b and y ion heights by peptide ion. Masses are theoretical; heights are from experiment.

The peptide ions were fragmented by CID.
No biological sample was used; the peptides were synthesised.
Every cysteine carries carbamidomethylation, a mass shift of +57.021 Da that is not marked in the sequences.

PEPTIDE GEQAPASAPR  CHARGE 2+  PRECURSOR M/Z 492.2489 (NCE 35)
175.119 3 y1
187.071 5 b2
272.172 11 y2
299.669 4 y6^2
315.130 15 b3
343.209 7 y3
386.167 48 b4
399.217 36 y8^2
430.241 6 y4
463.738 3 y9^2
483.220 23 b5
501.278 4 y5
554.257 3 b6
598.331 100 y6
641.289 6 b7
669.368 27 y7
712.326 8 b8
797.426 8 y8
809.379 2 b9

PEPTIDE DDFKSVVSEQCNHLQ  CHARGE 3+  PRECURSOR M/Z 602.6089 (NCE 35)
231.061 4 b2
260.160 6 y2
336.150 4 y5^2
396.200 8 b7^2
397.219 6 y3
400.179 14 y6^2
439.716 4 b8^2
464.701 8 y7^2
504.238 14 b9^2
506.225 12 b4
508.217 45 y8^2
511.262 33 y4
557.751 12 y9^2
568.267 22 b10^2
593.257 8 b5
648.282 14 b11^2
650.801 4 y11^2
671.293 31 y5
692.325 16 b6
705.304 10 b12^2
714.849 12 y12^2
773.833 29 b13^2
788.383 24 y13^2
791.393 37 b7
799.352 20 y6
830.375 100 b14^2
878.425 8 b8
928.394 4 y7
1007.468 6 b9
1015.426 4 y8
1135.527 2 b10

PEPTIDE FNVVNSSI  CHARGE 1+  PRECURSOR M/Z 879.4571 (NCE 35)
262.119 21 b2
306.166 1 y3
361.187 38 b3
420.209 20 y4
460.255 58 b4
519.277 29 y5
574.298 54 b5
618.346 22 y6
661.330 92 b6
732.389 6 y7
748.362 100 b7

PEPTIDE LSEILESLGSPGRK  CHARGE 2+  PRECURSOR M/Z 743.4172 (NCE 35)
330.166 19 b3
443.250 19 b4
457.288 54 y4
522.296 15 y10^2
544.320 31 y5
556.334 8 b5
578.838 23 y11^2
601.342 100 y6
643.359 19 y12^2
685.377 8 b6
686.875 23 y13^2
714.426 38 y7
772.409 8 b7
801.458 77 y8
885.493 4 b8
930.500 73 y9
942.514 4 b9
1029.546 4 b10
1043.584 50 y10
1156.668 8 y11
1339.722 8 b13

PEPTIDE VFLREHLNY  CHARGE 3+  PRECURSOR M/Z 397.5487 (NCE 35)
182.081 29 y1
247.144 10 b2
296.124 4 y2
391.719 13 b6^2
448.261 11 b7^2
472.751 68 y7^2
505.283 100 b8^2
546.267 84 y4

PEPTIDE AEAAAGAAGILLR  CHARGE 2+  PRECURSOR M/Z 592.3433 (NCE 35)
175.119 3 y1
201.087 9 b2
272.124 17 b3
288.203 22 y2
343.161 16 b4
385.748 6 y8^2
401.287 36 y3
414.198 30 b5
421.266 1 y9^2
456.785 2 y10^2
471.220 11 b6
492.303 16 y11^2
514.371 18 y4
542.257 30 b7
571.393 78 y5
613.294 44 b8
642.430 48 y6
670.315 12 b9
713.467 21 y7
770.488 100 y8
783.400 27 b10
841.525 42 y9
896.484 25 b11
912.562 14 y10
983.600 13 y11
1009.568 14 b12

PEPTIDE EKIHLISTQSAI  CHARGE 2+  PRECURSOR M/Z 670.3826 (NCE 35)
203.139 4 y2
258.145 2 b2
290.171 4 y3
371.229 9 b3
418.230 4 y4
508.288 14 b4
519.277 7 y5
525.801 2 b9^2
569.317 46 b10^2
604.835 100 b11^2
605.861 30 y11^2
606.309 38 y6
621.372 23 b5
719.393 12 y7
734.456 73 b6
821.488 9 b7
832.477 9 y8
922.536 7 b8
969.536 7 y9
1050.594 18 b9
1082.620 7 y10
1137.626 21 b10
1208.663 2 b11

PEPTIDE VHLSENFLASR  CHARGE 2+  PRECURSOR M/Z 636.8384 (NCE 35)
237.135 38 b2
262.151 4 y2
333.188 7 y3
350.219 33 b3
437.251 5 b4
446.272 6 y4
506.267 1 b9^2
518.775 2 y9^2
549.783 2 b10^2
566.293 6 b5
587.304 90 y10^2
593.341 6 y5
680.336 3 b6
707.383 13 y6
827.405 3 b7
836.426 14 y7
923.458 66 y8
940.489 8 b8
1011.526 7 b9
1036.542 100 y9
1098.558 2 b10

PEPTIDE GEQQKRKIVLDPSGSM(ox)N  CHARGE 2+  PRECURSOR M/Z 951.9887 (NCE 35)
590.862 9 b10^2
608.234 50 y6
723.261 8 y7
727.385 2 b6
740.418 1 b13^2
768.928 2 b14^2
812.444 2 b15^2
836.345 3 y8
855.480 3 b7
858.957 2 y15^2
885.962 6 b16^2
935.414 5 y9
968.564 5 b8
1067.632 7 b9
1180.716 12 b10
1295.743 100 b11
1332.694 1 y12